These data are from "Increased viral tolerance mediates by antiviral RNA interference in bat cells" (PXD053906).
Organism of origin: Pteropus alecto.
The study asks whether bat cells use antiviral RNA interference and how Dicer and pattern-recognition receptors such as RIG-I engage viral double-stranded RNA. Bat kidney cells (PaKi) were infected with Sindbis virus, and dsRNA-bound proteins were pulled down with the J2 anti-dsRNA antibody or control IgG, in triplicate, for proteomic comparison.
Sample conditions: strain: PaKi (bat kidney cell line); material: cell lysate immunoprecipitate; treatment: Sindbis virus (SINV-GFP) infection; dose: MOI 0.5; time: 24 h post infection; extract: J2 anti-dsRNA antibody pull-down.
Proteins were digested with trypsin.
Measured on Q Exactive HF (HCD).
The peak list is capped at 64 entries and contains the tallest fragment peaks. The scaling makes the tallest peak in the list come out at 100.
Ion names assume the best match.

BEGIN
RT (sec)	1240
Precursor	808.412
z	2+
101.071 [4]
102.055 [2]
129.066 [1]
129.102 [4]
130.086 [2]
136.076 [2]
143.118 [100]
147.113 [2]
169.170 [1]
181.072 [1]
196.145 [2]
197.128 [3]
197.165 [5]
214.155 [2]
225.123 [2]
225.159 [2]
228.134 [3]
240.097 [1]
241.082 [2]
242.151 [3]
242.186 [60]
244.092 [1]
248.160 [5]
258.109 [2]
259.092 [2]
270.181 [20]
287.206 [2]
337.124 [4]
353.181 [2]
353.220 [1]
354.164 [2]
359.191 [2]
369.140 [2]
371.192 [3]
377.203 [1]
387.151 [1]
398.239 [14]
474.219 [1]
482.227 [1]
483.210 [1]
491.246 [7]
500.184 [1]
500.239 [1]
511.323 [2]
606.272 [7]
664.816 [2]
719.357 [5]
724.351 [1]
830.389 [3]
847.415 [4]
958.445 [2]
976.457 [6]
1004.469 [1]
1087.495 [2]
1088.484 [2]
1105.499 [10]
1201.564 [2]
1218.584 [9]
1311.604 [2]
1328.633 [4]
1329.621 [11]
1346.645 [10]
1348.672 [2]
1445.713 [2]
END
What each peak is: y1 147.11, y2 248.16, y3 377.20, y4 491.25, y5 606.27, y6 719.36, y7 847.42, y8 976.46, y9 1105.50, y10 1218.58, y11 1346.65, y12 1445.71, b2 270.18, b3 398.24, b4 511.32, y1-H2O 129.10, y1-NH3 130.09, y3-H2O 359.19, y4-NH3 474.22, y7-NH3 830.39, y8-H2O 958.45, y9-H2O 1087.50, y10-NH3 1201.56, y11-H2O 1328.63, y11-NH3 1329.62, y11-H2O++ 664.82, a1 143.12, a2 242.19, QL-CO internal 214.16, VQ internal 228.13, EQ-H2O internal 240.10, EE-H2O internal 241.08, QL internal 242.15, NE internal 244.09, EQ internal 258.11, EE internal 259.09, QLE-H2O internal 353.18, EEQ-H2O internal 369.14, QLE internal 371.19, EEQ internal 387.15, imm. Q 101.07, imm. E 102.06
Best candidate: [Carbamidomethyl]-IVQLEEQLDNETK (very likely, 85%); something unlisted (long shot, 15%)
Chemical formula: C68H114N18O27; Theoretical neutral mass: 1614.8101 Da; Explained intensity: 89%; Cleavages seen: 12 of 12; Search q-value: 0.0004; Protein: Myosin-9 (PAL_GLEAN10015410, L5KG11); Protein positions: 1837-1849; Taxon: Pteropus alecto; Observed mass: 1614.809 Da